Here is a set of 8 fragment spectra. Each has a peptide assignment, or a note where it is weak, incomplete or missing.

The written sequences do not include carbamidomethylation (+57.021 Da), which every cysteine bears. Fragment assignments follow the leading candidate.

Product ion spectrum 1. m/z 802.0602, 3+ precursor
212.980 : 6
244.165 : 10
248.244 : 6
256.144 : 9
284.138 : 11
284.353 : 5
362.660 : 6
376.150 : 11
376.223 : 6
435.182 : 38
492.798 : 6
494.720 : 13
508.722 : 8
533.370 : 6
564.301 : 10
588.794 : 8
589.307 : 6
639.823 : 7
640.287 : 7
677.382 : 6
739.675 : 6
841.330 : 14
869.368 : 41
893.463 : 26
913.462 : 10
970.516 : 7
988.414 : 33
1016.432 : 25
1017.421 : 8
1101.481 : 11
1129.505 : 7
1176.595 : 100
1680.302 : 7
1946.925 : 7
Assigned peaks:
376.223,y3+ +TQK
564.301,y5+ +ST
677.382,y6+ +L
893.463,y8+ +DT
1176.595,y10+ +PW
588.794,y10++
869.368,b7+
435.182,b7++
1016.432,b8+ +F
508.722,b8++
1129.505,b9+ +I
256.144,PW-CO internal
284.138,PW internal
Suggested sequence: M[+15.9949]HITLCD[-18.0106]FIVPWDTLSTTQK, 25% / M[+15.9949]HIT[-18.0106]LCDFIVPWDTLSTTQK, 15% / another sequence or form, 60%
The doubt is over which residue is modified.

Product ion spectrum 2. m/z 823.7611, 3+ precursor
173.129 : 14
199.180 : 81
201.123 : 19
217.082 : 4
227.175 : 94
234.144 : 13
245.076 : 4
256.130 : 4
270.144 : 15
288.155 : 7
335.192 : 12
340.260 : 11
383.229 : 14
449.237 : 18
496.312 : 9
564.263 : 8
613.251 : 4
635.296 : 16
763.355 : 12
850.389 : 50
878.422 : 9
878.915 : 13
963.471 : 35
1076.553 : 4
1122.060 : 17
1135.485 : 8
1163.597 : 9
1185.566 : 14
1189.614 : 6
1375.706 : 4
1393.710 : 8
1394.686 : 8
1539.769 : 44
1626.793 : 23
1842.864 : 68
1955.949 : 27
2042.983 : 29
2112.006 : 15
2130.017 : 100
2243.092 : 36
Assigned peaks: none
Suggested sequence: unassigned

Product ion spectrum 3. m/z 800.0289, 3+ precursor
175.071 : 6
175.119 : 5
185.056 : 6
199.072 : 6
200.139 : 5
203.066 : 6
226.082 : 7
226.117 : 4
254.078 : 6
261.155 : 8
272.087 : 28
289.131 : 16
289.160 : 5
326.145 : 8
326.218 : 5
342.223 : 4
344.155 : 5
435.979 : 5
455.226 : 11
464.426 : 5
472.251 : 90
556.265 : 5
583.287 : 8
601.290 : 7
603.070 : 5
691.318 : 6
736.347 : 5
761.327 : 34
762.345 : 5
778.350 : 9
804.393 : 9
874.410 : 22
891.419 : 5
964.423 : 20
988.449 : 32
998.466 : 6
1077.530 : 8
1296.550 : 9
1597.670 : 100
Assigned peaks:
261.155,y2+ +NK
472.251,y4+ +PN
601.290,y5+ +E
761.327,y6+ +C
874.410,y7+ +L
988.449,y8+ +N
203.066,b2+ +DS
691.318,b6+
804.393,b7+ +L
964.423,b8+ +C
1296.550,b12+
762.345,b14++ +LN
455.226,y4-NH3+
583.287,y5-H2O+
185.056,b2-H2O+
272.087,b3-H2O+
175.071,a2+
289.131,CK internal
326.145,PNN internal
Suggested sequence: DSSLCKLCMGSGLNLCEPNNK via the M+1 peak, 99%
Formula: C95H161N29O35S4
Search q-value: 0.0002
Protein: Serotransferrin (TF, P02787)
Taxon: Homo sapiens

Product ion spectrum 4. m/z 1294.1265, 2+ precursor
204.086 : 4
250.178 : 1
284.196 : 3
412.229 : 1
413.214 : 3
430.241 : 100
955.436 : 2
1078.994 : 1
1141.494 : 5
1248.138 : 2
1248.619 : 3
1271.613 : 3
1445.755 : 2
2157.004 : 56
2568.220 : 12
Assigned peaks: none
Suggested sequence: unidentified

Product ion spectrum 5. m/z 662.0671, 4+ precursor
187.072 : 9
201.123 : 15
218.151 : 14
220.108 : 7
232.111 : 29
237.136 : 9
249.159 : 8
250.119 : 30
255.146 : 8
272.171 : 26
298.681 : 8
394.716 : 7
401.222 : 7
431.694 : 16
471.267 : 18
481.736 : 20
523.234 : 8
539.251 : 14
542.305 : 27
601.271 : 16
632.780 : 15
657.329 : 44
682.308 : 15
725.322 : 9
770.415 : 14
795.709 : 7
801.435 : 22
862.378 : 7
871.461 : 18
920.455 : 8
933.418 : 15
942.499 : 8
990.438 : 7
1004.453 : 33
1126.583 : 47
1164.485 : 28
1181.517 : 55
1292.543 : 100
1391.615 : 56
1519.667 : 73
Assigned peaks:
272.171,y2+ +PR
471.267,y4+ +AQ
542.305,y5+ +A
657.329,y6+ +D
770.415,y7+ +L
871.461,y8+ +T
942.499,y9+ +A
1126.583,y11+ +PS
725.322,b7+
862.378,b8+ +H
431.694,b8++
933.418,b9+ +A
1004.453,b10+ +A
1164.485,b11+ +C
1292.543,b12+ +Q
1391.615,b13+ +V
1519.667,b14+ +Q
255.146,y2-NH3+
187.072,DA internal
Suggested sequence: RD[-18.0106]DDGALHAACQVQPSATLDAAQPR, 30% / RDD[-18.0106]DGALHAACQVQPSATLDAAQPR, 30% / RDDD[-18.0106]GALHAACQVQPSATLDAAQPR, 30% / another sequence or form, 10%
The doubt is over which residue is modified.
Protein: Extracellular superoxide dismutase [Cu-Zn] (SOD3, P08294)
Taxon: Homo sapiens

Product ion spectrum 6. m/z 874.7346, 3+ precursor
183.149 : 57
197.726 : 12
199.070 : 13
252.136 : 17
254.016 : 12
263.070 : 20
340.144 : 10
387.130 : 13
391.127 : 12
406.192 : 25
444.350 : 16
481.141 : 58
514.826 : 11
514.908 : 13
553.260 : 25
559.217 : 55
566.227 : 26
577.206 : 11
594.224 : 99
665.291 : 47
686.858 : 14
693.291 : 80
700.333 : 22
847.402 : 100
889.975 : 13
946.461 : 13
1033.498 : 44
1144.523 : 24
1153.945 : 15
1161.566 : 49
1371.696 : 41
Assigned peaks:
406.192,y4+
553.260,y5+ +F
700.333,y6+ +F
847.402,y7+ +F
946.461,y8+ +V
1033.498,y9+ +S
1161.566,y10+ +Q
1371.696,y12+ +PI
263.070,b2+ +M[+15.9949]D
481.141,b3+ +W[+31.9898]
594.224,b4+ +L
693.291,b5+ +V
1144.523,y10-NH3+
199.070,b2-CH4SO+
566.227,a4+
391.127,TCE internal
559.217,PATCE internal
Suggested sequence: M[+15.9949]DW[+31.9898]LVPATCEPIQSVFFFSGDK, 90%
Formula: C119H172N26O37S2
Precursor mass error: +0.1 ppm
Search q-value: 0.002
Protein: Vitronectin (VTN, P04004)
Taxon: Homo sapiens

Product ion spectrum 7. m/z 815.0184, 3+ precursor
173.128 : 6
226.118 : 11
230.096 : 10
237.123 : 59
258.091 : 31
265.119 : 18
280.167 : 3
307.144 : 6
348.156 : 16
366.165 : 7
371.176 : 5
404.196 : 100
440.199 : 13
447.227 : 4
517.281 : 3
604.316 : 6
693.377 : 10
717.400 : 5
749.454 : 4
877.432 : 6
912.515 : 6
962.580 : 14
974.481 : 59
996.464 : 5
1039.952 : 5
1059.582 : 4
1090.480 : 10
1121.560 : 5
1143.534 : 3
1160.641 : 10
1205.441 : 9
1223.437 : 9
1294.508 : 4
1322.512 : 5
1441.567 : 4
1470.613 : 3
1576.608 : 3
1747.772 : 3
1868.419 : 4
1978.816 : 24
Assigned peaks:
307.144,y2+ +CK
404.196,y3+ +P
517.281,y4+ +I
604.316,y5+ +S
717.400,y6+ +L
877.432,y7+ +C
974.481,y8+ +P
1121.560,y9+ +F
1978.816,y16+
265.119,b2+ +TY
366.165,b3+ +T
1223.437,b10+
1322.512,b11+ +V
348.156,b3-H2O+
447.227,b4-H2O+
1205.441,b10-H2O+
237.123,a2+
1294.508,a11+
230.096,PC-CO internal
258.091,PC internal
371.176,PCL internal
Suggested sequence: TYTVGCEECTVFPCLSIPCK with a sodium ion in place of a proton (+21.982 Da); the site is not settled, 90%
Protein: Metalloproteinase inhibitor 1 (TIMP1, P01033)
Taxon: Homo sapiens

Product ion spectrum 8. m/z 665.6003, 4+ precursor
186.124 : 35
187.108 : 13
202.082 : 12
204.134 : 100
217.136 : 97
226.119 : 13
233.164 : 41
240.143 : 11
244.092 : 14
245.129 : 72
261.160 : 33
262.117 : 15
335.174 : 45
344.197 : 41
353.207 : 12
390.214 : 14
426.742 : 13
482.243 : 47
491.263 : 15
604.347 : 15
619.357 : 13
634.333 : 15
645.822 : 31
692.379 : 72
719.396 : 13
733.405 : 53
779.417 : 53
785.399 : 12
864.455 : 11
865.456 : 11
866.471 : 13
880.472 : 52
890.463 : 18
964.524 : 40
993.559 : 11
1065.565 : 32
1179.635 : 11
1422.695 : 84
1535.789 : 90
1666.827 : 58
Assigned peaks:
204.134,y2+ +GK
335.174,y3+ +M
482.243,y4+ +F
692.379,y6+ +PL
779.417,y7+ +S
1422.695,y12+
1535.789,y13+ +I
1666.827,y14+ +M
890.463,y15++ +L
262.117,b2+ +FN
390.214,b3+ +K
634.333,b5+ +PF
733.405,b6+ +V
880.472,b7+ +F
993.559,b8+ +L
186.124,y2-H2O+
187.108,y2-NH3+
233.164,FL-CO internal
245.129,PF internal
261.160,FL internal
344.197,PFV internal
491.263,PFVF internal
604.347,PFVFL internal
Suggested sequence: FNKPFVFLMIEQNTK[+43.0058]SPLFMGK, 55% / another sequence or form, 45%

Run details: This sample is of Homo sapiens origin. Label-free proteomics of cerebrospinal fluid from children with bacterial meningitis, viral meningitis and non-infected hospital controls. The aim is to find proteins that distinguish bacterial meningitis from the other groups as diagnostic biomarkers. Proteins were subjected to digestion with trypsin. Mass spectrometer used: Q Exactive. Fragments with a clear isotope pattern were recalculated as singly charged ions.